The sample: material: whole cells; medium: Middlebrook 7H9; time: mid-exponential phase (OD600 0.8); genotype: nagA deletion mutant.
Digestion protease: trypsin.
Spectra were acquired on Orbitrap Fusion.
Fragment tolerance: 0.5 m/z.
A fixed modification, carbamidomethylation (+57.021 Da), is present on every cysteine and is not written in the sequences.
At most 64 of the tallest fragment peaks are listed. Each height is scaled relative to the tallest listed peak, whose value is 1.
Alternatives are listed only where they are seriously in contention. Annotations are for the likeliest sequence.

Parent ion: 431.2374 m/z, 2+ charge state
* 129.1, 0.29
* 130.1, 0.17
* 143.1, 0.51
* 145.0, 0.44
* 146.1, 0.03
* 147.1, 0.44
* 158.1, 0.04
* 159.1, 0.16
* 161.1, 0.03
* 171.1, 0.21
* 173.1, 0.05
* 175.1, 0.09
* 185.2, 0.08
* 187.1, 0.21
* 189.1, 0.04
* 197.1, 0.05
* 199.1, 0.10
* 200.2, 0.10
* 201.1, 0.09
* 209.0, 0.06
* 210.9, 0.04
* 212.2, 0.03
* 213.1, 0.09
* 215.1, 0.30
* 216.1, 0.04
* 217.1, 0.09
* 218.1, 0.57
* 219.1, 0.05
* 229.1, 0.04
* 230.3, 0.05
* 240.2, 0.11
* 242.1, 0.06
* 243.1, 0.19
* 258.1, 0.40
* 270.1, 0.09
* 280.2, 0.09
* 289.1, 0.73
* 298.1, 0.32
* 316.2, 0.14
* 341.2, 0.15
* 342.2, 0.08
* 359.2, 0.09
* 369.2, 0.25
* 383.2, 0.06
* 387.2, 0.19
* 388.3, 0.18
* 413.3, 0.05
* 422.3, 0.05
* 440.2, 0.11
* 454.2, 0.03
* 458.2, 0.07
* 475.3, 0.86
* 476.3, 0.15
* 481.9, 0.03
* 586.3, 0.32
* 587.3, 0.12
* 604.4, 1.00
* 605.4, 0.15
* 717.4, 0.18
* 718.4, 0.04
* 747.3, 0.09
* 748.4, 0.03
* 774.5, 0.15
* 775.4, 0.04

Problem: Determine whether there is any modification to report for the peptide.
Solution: No modifications to list.

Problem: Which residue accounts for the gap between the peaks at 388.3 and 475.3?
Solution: Difference 87.0, in line with serine (S) (residue mass 87.0).

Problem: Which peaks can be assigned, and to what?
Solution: 147.1 -> y(1) | 218.1 -> y(2) | 289.1 -> y(3) | 388.3 -> y(4) | 475.3 -> y(5) | 604.4 -> y(6) | 717.4 -> y(7) | 774.5 -> y(8) | 145.0 -> b(2) | 258.1 -> b(3) | 387.2 -> b(4) | 129.1 -> y(1)-H2O | 458.2 -> y(5)-NH3 | 240.2 -> b(3)-H2O | 369.2 -> b(4)-H2O | 230.3 -> a(3) | 359.2 -> y(7)^2 or a(4) | 422.3 -> p-H2O^2 | 476.3 -> y(5) 13C | 605.4 -> y(6) 13C | 718.4 -> y(7) 13C | 775.4 -> y(8) 13C

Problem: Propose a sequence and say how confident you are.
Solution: SGLESVAAK
Confidence in the match: secure